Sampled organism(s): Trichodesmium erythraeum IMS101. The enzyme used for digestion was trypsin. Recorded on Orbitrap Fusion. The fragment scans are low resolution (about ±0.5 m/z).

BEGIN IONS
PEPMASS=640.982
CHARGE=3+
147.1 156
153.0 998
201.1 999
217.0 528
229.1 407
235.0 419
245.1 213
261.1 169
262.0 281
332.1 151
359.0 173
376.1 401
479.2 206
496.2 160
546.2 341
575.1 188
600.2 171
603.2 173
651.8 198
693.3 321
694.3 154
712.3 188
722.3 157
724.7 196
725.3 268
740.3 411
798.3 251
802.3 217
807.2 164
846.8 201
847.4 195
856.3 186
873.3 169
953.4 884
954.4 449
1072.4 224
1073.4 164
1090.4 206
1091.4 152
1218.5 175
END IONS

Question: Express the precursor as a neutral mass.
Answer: The neutral mass is 1919.924 Da, from (m/z − 1.00728) × 3.

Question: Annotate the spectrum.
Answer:
147.1  y1
262.0  y2
376.1  y3
546.2  y5
693.3  y6
856.3  y7
953.4  y8
1090.4  y9
725.3  y13^2
798.3  y14^2
846.8  y15^2
229.1  b2
245.1  y2-NH3
359.0  y3-NH3
1072.4  y9-H2O
201.1  a2
694.3  y6 isotope
954.4  y8 isotope
1073.4  y9-H2O isotope
1091.4  y9 isotope

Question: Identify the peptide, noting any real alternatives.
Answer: PMPFSTGIHPYFAVNDK
Match confidence: 0.99
Other contenders: none close

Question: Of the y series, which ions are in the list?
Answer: y1, y2, y3, y5, y6, y7, y8, y9, y13, y14 and y15.

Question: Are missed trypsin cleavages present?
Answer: None were missed.